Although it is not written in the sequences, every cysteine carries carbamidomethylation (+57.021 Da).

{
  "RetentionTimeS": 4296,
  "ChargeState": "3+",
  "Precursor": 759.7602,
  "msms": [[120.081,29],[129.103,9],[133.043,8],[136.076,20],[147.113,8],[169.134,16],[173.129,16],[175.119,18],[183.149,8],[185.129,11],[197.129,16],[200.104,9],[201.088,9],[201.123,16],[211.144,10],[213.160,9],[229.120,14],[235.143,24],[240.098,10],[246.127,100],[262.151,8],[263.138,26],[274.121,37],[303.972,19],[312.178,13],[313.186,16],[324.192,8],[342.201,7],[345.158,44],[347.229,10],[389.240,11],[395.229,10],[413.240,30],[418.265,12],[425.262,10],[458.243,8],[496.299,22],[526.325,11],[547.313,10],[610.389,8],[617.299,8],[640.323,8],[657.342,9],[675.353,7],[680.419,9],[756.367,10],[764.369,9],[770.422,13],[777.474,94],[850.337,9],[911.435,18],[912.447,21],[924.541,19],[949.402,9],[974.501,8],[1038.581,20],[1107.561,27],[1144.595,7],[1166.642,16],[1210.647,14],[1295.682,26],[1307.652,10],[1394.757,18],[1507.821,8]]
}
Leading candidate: CIALAQLLVEQNFPAIAIHR, probability 99%
PTMs: only the fixed ones | Bond coverage: 16 of 19 | Neutral mass: 2276.259 Da | Order not shown by the fragments: C1-I2, A5-Q6, A15-I16
Labelled peaks:
120.081 F immonium
133.043 a1
175.119 y1
185.129 IA internal
200.104 AQ internal
201.123 VE-CO internal
213.160 LV internal
229.120 VE internal
246.127 a2
274.121 b2
312.178 y2
313.186 LAQ internal
324.192 LVE-H2O internal
342.201 LVE internal
345.158 b3
389.240 y7++
425.262 y3
458.243 b4
496.299 y4
657.342 b6
680.419 y6
770.422 b7
777.474 y7
924.541 y8
1038.581 y9
1166.642 y10
1295.682 y11
1394.757 y12

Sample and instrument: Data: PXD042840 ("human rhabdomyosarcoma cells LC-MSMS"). Biological source: Homo sapiens. Conditions of this sample: strain: RD cell line; EV-A71 strain H; material: cells; medium: DMEM with 2% FBS; treatment: EV-A71 infection + vehicle (PBS); dose: MOI 0.01; time: 24 h. The digestion used trypsin. For these measurements the instrument was Q Exactive HF and fragmentation was done by HCD.